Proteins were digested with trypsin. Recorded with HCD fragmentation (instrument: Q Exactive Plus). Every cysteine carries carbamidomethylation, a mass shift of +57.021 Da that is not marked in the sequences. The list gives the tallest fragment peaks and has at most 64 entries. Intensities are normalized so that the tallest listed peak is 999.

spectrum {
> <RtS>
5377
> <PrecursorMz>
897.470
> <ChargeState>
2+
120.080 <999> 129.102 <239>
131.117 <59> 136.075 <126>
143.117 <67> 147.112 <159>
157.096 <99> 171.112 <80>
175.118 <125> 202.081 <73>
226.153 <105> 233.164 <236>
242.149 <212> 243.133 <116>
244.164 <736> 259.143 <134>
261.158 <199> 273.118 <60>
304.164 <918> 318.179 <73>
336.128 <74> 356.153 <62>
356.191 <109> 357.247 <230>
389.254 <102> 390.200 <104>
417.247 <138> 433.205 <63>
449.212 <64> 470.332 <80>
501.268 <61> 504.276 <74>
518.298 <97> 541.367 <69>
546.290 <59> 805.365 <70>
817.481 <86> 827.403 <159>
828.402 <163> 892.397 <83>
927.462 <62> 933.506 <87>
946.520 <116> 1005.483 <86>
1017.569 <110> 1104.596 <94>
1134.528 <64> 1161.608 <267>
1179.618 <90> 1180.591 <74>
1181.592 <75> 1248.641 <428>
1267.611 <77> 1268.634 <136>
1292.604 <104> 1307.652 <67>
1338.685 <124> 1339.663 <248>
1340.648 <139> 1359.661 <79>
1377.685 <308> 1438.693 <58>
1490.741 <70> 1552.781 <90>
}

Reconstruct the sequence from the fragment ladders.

Precursor at m/z 897.470 and 2+, hence neutral mass 1792.925 Da.

y series, read from the C-terminus, beginning at water plus a proton (19.018):
y1 147.112: +128.094 = K
y2 244.164: +97.052 = P
y3 357.247: +113.083 = L/I
y4 470.332: +113.085 = L/I
y5 541.367: +71.035 = A
y7 817.481: +276.114 = perhaps E + F (order unknown)
y8 946.520: +129.039 = E
y10 1104.596: +158.076 = perhaps A + S, or G + T (order unknown)
y11 1161.608: +57.012 = G
y12 1248.641: +87.033 = S
y13 1377.685: +129.044 = E
Delta mass, final y ion to intact peptide (MH+): 416.25 = a stretch that the mass alone does not identify

The b series goes from the N-terminus, and its starting value is a proton (1.007):
b 157.096: +156.089 = perhaps R, or G + V (order unknown)
b 304.164: +147.068 = F
b 417.247: +113.083 = L/I
b 546.290: +129.043 = E

These singly charged ions give only part of the sequence: <gap 156.089>FLESG<gap 158.076>E<gap 276.114>ALLPK. L stands for leucine or isoleucine, which have the same mass.

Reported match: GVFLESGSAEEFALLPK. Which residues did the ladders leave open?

156.089: GV, 156.090 by calculation
158.076: SA, 158.069 by calculation
276.114: EF, 276.111 by calculation
The whole peptide comes to 1792.925 Da, against 1792.925 measured.

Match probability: 0.99
Annotated peaks: 120.080 [imm(F)]; 129.102 [a2]; 147.112 [y1]; 157.096 [b2]; 226.153 [y2-H2O]; 233.164 [internal-FL-CO]; 243.133 [internal-LE]; 244.164 [y2]; 261.158 [internal-FL]; 304.164 [b3]; 357.247 [y3]; 389.254 [a4]; 390.200 [internal-FLE]; 417.247 [b4]; 470.332 [y4]; 518.298 [a5]; 541.367 [y5]; 546.290 [b5]; 817.481 [y7]; 946.520 [y8]; 1104.596 [y10]; 1161.608 [y11]; 1248.641 [y12]; 1359.661 [y13-H2O]; 1377.685 [y13]